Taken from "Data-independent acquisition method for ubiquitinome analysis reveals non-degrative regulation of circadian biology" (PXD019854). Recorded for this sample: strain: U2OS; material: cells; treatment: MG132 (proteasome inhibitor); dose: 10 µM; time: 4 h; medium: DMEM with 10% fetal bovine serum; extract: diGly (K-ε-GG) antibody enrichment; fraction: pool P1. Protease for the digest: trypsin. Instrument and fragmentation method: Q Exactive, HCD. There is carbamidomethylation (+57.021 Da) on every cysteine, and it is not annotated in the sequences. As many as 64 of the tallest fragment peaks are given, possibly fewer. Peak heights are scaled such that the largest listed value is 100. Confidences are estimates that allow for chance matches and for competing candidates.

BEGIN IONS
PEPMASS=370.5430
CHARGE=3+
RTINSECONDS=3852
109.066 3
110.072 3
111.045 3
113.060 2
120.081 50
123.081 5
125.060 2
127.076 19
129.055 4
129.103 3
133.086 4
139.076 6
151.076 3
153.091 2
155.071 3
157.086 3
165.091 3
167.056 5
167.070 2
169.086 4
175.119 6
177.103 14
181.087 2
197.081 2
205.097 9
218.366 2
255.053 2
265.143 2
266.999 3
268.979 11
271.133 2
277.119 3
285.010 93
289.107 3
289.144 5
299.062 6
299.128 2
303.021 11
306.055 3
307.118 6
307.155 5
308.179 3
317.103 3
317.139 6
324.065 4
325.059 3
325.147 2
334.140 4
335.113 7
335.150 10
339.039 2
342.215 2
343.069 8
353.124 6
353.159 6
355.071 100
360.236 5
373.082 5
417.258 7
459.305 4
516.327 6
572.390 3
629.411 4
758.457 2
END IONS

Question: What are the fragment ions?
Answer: 120.081 [imm. F], 175.119 [y1], 177.103 [a2], 205.097 [b2], 417.258 [y2], 516.327 [y3], 629.411 [y4], 758.457 [y5]

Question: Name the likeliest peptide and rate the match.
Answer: FGFELVK(+114.04)R (confident, 99%)

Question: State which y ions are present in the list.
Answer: y1, y2, y3, y4 and y5.